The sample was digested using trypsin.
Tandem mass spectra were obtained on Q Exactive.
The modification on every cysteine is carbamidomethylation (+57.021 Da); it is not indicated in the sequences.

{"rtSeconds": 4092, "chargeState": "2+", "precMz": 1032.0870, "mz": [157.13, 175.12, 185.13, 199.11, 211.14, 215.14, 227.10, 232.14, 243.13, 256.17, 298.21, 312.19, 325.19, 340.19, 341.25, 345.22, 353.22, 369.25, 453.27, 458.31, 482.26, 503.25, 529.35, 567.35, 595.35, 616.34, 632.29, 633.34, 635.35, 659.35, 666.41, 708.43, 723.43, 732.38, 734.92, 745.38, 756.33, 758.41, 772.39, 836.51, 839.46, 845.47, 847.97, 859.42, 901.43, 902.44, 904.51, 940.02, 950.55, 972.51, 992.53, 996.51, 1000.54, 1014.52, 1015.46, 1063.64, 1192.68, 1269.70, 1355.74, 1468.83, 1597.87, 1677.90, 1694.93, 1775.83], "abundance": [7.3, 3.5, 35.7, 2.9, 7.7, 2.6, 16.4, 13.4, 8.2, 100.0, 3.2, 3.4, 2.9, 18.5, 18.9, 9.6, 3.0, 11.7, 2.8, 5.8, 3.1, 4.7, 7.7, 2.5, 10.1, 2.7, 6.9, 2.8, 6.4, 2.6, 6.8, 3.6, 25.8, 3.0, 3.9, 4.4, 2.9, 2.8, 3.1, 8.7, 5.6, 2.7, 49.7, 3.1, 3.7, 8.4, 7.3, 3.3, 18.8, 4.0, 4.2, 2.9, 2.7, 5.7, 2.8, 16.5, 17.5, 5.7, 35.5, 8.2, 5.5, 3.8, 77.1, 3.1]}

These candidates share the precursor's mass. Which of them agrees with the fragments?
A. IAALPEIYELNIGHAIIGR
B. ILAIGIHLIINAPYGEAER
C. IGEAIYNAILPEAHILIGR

Best fit: A
b and y ions with a match: 25 for A, 3 for B and 6 for C.

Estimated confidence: 99%
Labelled peaks:
- b3, 256.17
- y15, 1694.93
- y15(2+), 847.97
- b2, 185.13
- y12, 1355.74
- y7, 723.43
- a4, 341.25
- y9, 950.55
- int LPE, 340.19
- y11, 1192.68
- y10, 1063.64
- int PE, 227.10
- y2, 232.14
- b4, 369.25
- b6, 595.35
- y3, 345.22
- y8, 836.51
- int EI, 243.13
- y13, 1468.83
- int LP, 211.14
- y5, 529.35
- a2, 157.13
- y16(2+), 904.51
- int PEIYE, 632.29
- y6, 666.41
- y4, 458.31
- y15-NH3(2+), 839.46
- y14, 1597.87
- int PEIY, 503.25
- int PEIYEL, 745.38
- y13(2+), 734.92
- y15-NH3, 1677.90
- b7, 708.43
- y1, 175.12
- y17(2+), 940.02
- int AII, 298.21
- int AALP, 353.22
- int PE-CO, 199.11
- int LPEI, 453.27
- b9, 1000.54
- int EI-CO, 215.14
- a6, 567.35